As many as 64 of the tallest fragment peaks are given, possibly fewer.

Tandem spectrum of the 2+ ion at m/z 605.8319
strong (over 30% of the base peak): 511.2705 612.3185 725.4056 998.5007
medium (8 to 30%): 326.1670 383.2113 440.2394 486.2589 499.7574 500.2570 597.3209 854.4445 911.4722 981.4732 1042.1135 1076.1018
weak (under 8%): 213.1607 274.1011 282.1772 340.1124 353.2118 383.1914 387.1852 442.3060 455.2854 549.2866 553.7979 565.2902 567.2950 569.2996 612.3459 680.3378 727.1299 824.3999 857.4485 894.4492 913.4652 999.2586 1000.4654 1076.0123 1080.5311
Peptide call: LVSGELTAGHAR (near certain)
Modified residues: none; Elemental formula: C51H87N17O17; Calculated mass: 1209.6466 Da; Error: +2.2 ppm; Share of listed intensity explained: 78%; Backbone bonds with an ion: 9 of 11; Protein's organism: Caulobacter vibrioides; Precursor neutral mass: 1209.649 Da; Peptide ends: one end was not made by the enzyme; Order taken from the database: H10-R12
Fragment matches: 383.2113: y(3), 440.2394: y(4), 511.2705: y(5), 612.3185: y(6), 725.4056: y(7), 854.4445: y(8), 911.4722: y(9), 998.5007: y(10), 499.7574: y(10)^2, 549.2866: y(11)^2, 213.1607: b(2), 486.2589: b(5), 894.4492: y(9)-NH3, 981.4732: y(10)-NH3, 1080.5311: y(11)-NH3, 282.1772: b(3)-H2O, 597.3209: p-NH3^2, 274.1011: int. SGE, 387.1852: int. SGEL, 500.2570: y(10)^2 13C

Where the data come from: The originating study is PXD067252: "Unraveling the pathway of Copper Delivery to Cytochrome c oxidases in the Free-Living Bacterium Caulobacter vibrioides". The sample was obtained from Caulobacter vibrioides NA1000. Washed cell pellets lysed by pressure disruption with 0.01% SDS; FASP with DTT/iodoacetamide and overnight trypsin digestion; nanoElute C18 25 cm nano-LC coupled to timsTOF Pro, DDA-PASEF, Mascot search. Recorded for this sample: strain: NA1000; material: whole cells. Proteolysis: trypsin. Instrument | timsTOF Pro.